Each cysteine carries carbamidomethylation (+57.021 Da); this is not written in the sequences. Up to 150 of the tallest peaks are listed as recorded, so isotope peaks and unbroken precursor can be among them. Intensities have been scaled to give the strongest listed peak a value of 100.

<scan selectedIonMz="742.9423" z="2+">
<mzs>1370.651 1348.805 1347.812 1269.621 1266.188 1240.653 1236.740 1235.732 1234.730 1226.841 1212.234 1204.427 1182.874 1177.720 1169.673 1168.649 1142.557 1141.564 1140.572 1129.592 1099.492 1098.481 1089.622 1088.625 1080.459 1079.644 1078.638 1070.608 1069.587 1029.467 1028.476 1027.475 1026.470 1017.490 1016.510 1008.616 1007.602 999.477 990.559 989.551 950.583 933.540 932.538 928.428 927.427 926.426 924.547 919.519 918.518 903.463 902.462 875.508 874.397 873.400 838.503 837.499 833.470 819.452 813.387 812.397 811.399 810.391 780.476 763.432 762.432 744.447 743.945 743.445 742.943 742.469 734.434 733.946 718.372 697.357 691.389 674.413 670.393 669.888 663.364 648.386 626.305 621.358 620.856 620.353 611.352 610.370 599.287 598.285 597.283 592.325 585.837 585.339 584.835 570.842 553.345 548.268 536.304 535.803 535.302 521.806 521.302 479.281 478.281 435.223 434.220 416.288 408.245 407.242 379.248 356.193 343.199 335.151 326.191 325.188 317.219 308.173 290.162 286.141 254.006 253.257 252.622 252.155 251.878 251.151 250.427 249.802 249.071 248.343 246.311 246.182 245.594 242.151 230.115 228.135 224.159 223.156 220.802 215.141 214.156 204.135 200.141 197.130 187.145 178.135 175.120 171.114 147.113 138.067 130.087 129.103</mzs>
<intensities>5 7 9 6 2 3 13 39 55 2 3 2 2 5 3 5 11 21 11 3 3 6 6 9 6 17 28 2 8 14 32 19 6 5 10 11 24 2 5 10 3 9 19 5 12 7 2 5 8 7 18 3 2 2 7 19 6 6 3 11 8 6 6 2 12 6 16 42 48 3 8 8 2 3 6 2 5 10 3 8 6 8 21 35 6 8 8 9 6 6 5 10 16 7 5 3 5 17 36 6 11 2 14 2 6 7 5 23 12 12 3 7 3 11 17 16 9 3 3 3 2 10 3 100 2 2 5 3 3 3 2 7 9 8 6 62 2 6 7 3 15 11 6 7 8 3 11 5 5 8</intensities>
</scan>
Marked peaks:
- y1-H2O, 129.103
- y1-NH3, 130.087
- y1, 147.113
- int(LG), 171.114
- a2, 223.156
- a2 iso1, 224.159
- int(GVA), 228.135
- int(AGL), 242.151
- y2, 246.182
- b2, 251.151
- b2 iso1, 252.155
- b3-H2O, 290.162
- b3, 308.173
- y3, 317.219
- a4, 379.248
- b4, 407.242
- b4 iso1, 408.245
- y4, 416.288
- b5, 478.281
- b5 iso1, 479.281
- b6, 535.302
- b6 iso1, 536.304
- y5, 553.345
- b13 2+, 584.835
- b13 2+ iso1, 585.339
- b13 2+ iso2, 585.837
- y6, 610.370
- b14-H2O 2+, 611.352
- b14 2+, 620.353
- b14 2+ iso1, 620.856
- b14 2+ iso2, 621.358
- b7, 648.386
- b15 2+, 669.888
- b15 2+ iso1, 670.393
- y15 2+, 674.413
- p-NH3 2+, 734.434
- p 2+, 742.943
- p 2+ iso1, 743.445
- p 2+ iso2, 743.945
- p 2+ iso3, 744.447
- b9, 762.432
- b9 iso1, 763.432
- y8, 780.476
- y9, 837.499
- y9 iso1, 838.503
- b10, 875.508
- b11, 932.538
- b11 iso1, 933.540
- y10, 950.583
- y11, 1007.602
- b12, 1069.587
- y12, 1078.638
- y12 iso1, 1079.644
- y13, 1177.720
- y14, 1234.730
- y14 iso1, 1235.732
- y14 iso2, 1236.740
- y15, 1347.812
- y15 iso1, 1348.805
ID: HLGVAGLGGLGHVAVK (99%)
Modifications: none
Calculated monoisotopic mass: 1483.8623 Da
Backbone bonds with an ion: 15 of 15
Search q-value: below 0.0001
Source protein: Probable cinnamyl alcohol dehydrogenase 9 (CAD9, P42734)
Location: 186-201

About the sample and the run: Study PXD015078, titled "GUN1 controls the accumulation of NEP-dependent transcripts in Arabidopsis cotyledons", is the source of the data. Source species: Arabidopsis thaliana. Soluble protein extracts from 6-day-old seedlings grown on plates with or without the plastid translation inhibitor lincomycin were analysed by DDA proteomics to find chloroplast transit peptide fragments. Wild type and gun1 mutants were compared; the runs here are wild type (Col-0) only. Protease used: trypsin. MS instrument: Q Exactive.